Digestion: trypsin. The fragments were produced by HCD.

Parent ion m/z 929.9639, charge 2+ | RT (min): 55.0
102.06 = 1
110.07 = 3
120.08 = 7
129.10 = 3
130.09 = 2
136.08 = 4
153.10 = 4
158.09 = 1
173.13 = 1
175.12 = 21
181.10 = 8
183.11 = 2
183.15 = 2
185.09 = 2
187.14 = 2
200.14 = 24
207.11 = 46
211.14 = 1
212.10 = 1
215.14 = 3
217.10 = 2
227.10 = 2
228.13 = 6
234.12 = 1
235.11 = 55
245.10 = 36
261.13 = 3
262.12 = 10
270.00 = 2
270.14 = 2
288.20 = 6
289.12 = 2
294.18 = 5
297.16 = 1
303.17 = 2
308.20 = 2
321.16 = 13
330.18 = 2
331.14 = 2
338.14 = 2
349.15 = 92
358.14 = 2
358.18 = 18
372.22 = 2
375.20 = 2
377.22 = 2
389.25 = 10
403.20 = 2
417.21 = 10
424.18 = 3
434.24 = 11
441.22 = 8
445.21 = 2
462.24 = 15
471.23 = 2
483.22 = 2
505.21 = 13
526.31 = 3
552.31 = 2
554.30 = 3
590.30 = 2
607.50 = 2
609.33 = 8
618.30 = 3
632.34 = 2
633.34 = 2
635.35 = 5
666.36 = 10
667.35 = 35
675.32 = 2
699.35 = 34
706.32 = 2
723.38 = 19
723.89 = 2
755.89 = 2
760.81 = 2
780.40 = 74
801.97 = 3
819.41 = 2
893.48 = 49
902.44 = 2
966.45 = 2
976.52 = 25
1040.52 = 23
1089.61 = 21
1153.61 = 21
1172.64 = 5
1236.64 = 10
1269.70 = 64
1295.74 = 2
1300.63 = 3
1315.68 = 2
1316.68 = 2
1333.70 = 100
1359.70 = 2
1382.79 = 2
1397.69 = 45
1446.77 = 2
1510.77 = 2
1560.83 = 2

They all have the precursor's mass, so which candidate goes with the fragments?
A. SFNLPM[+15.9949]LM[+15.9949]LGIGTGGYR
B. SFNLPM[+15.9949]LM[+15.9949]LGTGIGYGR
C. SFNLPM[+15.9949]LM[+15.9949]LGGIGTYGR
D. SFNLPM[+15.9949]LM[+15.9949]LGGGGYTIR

SFNLPM[+15.9949]LM[+15.9949]LGGGGYTIR, choice D. Per candidate, the matched b and y ions number 17 for A, 17 for B, 18 for C and 22 for D.

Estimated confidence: high, 99%
Assigned peaks:
y1: 175.12
y2: 288.20
y3: 389.25
y4: 552.31
y5: 609.33
y6: 666.36
y7: 723.38
y8: 780.40
y9: 893.48
y10: 1040.52
y11: 1153.61
y12: 1300.63
y13: 1397.69
y13²⁺: 699.35
y14: 1510.77
y14²⁺: 755.89
b2: 235.11
b3: 349.15
b4: 462.24
b6: 706.32
b7: 819.41
b8: 966.45
y1-NH3: 158.09
y3-NH3: 372.22
y10-CH4SO: 976.52
y11-CH4SO: 1089.61
y12-CH4SO: 1236.64
y13-CH4SO: 1333.70
y13-CH4SO²⁺: 667.35
y14-CH4SO: 1446.77
y14-CH4SO²⁺: 723.89
y15-CH4SO: 1560.83
b3-H2O: 331.14
b4-NH3: 445.21
b8-CH4SO: 902.44
a2: 207.11
a3: 321.16
a4: 434.24
int(LP-CO): 183.15
int(TI-CO): 187.14
int(NL-CO): 200.14
int(LP): 211.14
int(TI): 215.14
int(PM[+15.9949]-CO): 217.10
int(NL): 228.13
int(FN-CO): 234.12
int(PM[+15.9949]): 245.10
int(M[+15.9949]L): 261.13
int(FN): 262.12
int(LPM[+15.9949]): 358.18
int(FNL): 375.20
int(PM[+15.9949]LM[+15.9949]): 505.21
int(PM[+15.9949]LM[+15.9949]L): 618.30
int(PM[+15.9949]LM[+15.9949]LG): 675.32
immonium F: 120.08
immonium Y: 136.08